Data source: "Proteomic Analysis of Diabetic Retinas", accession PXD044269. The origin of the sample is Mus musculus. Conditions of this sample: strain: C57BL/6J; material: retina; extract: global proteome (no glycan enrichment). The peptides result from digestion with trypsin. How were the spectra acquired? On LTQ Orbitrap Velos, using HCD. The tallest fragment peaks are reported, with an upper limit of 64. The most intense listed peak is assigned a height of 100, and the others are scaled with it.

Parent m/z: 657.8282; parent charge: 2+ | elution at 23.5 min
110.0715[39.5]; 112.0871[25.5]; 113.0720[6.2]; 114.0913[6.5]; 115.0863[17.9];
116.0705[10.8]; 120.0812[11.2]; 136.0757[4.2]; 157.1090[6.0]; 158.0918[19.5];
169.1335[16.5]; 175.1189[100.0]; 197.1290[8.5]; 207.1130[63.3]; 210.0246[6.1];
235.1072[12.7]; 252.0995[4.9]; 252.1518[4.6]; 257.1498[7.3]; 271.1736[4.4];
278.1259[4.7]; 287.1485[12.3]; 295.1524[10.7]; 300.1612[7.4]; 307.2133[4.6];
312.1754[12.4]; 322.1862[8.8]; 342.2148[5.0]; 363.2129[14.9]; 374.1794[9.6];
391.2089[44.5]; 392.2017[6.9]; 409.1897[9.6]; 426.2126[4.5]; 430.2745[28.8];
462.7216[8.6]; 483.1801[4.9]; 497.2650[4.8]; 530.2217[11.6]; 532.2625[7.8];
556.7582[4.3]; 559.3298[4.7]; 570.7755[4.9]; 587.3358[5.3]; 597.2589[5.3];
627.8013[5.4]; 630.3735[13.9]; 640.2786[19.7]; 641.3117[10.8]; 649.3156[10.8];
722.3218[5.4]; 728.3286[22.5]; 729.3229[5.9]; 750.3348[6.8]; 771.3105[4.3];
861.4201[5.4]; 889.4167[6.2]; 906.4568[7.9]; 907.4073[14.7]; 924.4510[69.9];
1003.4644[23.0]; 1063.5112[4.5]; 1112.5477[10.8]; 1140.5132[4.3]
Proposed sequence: SFRPVAC(+57.02)ANHR
Estimated confidence: high
Formula: C55H87N21O15S; Calculated monoisotopic mass: 1313.6411 Da; From protein: Beta-crystallin A4 (Cryba4, Q9JJV0); Position in protein: 93-103; Protein's organism: Mus musculus; Cleavage: one end was not made by the enzyme; Order taken from the database: S1-F2, P4-V5, A6-C7
Identified fragments: 110.07 is imm. H, 112.09 is imm. R-17, 120.08 is imm. F, 157.11 is y1-18, 158.09 is y1-17, 169.13 is int(PV-28), 175.12 is y1, 197.13 is int(PV), 207.11 is a2, 235.11 is b2, 295.15 is y2-17, 312.18 is y2, 363.21 is a3, 374.18 is b3-17, 391.21 is b3, 409.19 is y3-17, 426.21 is y3, 462.72 is y8^2, 483.18 is int(C(+57.02)ANH), 497.27 is y4, 532.26 is y9-17^2, 570.78 is b10^2, 587.34 is b5, 649.32 is p-17^2, 728.33 is y6, 907.41 is y8-17, 924.45 is y8, 1003.46 is b9, 1063.51 is y9-17